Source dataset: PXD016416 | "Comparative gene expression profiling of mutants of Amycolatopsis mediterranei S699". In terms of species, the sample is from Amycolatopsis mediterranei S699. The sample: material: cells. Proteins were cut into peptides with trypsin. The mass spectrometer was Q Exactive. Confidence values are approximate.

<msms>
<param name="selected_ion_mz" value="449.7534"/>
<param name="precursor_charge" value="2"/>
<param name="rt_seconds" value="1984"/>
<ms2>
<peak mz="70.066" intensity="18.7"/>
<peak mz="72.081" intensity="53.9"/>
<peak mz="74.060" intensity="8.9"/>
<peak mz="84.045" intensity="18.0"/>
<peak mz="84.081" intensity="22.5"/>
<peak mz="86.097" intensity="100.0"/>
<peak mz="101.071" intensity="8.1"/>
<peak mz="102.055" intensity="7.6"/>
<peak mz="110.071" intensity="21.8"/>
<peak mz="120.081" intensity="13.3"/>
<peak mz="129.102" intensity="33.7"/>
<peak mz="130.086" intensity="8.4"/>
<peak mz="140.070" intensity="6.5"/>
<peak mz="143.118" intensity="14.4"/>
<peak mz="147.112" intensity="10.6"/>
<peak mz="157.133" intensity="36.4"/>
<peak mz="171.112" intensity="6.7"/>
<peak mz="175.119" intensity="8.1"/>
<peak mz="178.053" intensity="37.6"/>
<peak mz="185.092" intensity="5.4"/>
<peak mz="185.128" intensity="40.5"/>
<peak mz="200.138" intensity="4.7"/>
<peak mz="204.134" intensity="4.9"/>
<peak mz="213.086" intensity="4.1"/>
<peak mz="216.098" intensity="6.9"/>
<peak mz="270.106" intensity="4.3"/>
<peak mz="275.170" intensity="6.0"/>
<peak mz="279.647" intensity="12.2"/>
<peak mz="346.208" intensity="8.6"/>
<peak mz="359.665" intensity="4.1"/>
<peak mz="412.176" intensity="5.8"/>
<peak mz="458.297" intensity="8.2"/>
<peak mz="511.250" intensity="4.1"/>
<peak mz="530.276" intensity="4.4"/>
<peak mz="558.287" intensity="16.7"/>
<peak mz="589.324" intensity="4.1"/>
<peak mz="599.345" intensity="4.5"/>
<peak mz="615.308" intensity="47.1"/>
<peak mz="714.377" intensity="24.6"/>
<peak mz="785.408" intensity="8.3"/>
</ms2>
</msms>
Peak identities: 147.112 (y1 +K), 204.134 (y2 +G), 275.170 (y3 +A), 346.208 (y4 +A), 558.287 (y6 +PD), 279.647 (y6++), 615.308 (y7 +G), 714.377 (y8 +V), 785.408 (y9 +A), 185.128 (b2 +LA), 129.102 (y1-H2O), 130.086 (y1-NH3), 157.133 (a2), 143.118 (internal AV-CO), 171.112 (internal AV), 185.092 (internal PD-CO), 213.086 (internal PD), 270.106 (internal GPD), 70.066 (Imm-P), 72.081 (Imm-V), 84.081 (Imm-K-NH3), 86.097 (Imm-L/I)
Best candidate: LAVGPDAAGK
Confidence in the match: 99%
Runners-up: -
Elemental formula: C39H67N11O13
Theoretical neutral mass: 897.4920 Da
Mass error: +0.3 ppm
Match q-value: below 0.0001
Source protein: Fructose-1,6-bisphosphatase (glpX, A0A9R0UD66)
Species: Amycolatopsis mediterranei
Neutral mass: 897.492 Da
Stretches of unproven order: P5-D6